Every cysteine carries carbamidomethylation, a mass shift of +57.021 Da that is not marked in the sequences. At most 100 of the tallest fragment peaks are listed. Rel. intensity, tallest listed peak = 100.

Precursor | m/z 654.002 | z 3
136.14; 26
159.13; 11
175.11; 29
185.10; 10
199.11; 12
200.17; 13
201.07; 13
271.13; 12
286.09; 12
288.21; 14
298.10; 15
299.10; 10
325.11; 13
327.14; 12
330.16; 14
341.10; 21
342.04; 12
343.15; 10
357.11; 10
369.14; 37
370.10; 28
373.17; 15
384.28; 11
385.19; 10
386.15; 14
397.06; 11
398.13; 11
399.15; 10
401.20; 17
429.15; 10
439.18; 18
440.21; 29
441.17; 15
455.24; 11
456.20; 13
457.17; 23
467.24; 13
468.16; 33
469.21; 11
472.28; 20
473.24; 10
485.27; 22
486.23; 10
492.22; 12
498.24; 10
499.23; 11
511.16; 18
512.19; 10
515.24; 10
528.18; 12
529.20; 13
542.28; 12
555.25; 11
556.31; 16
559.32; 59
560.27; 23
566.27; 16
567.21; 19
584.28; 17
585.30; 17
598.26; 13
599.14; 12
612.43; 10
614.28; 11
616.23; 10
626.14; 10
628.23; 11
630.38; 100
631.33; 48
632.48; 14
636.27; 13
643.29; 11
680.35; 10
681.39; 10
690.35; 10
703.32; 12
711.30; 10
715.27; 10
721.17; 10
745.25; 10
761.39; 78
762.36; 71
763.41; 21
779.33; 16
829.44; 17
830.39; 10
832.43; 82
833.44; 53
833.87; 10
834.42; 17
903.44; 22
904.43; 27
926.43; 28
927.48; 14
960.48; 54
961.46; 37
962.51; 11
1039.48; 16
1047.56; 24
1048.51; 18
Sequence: QADAVVSAGNSGAAMASALLR (near certain, 99%)
Theoretical neutral mass: 1958.9844 Da
Intensity explained: 49%
Bond coverage: 15 of 20
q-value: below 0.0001
Protein: Phosphate acyltransferase (plsX, Q114K1)
Taxon: Trichodesmium erythraeum
Neutral mass: 1958.984 Da
Residues the ladder does not order: Q1-A2, D3-A4, S7-N10
Explained peaks:
175.11,y(1)
200.17,b(2)
288.21,y(2)
298.10,b(3)-NH3
369.14,b(4)-NH3
386.15,b(4)
401.20,y(3)
455.24,y(4)-NH3
457.17,b(10)++ or a(5)
467.24,b(5)-H2O
468.16,b(5)-NH3
469.21,b(5)-NH3 M+1
472.28,y(4)
485.27,b(5)
529.20,b(12)++
542.28,y(5)-NH3
559.32,y(5)
560.27,y(5) M+1
566.27,b(6)-H2O
567.21,b(6)-NH3
584.28,b(6)
630.38,y(6)
631.33,y(6) M+1
761.39,y(7)
832.43,y(8)
833.44,y(8) M+1
903.44,y(9)
960.48,y(10)
961.46,y(10) M+1
1047.56,y(11)
1048.51,y(11) M+1

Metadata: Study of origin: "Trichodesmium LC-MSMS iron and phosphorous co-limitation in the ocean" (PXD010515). The biological material was derived from Trichodesmium erythraeum IMS101. Experimental condition: strain: IMS101. Proteolysis: trypsin. MS/MS acquired on Orbitrap Fusion. Low-resolution MS/MS; allow 0.5 m/z on fragment masses.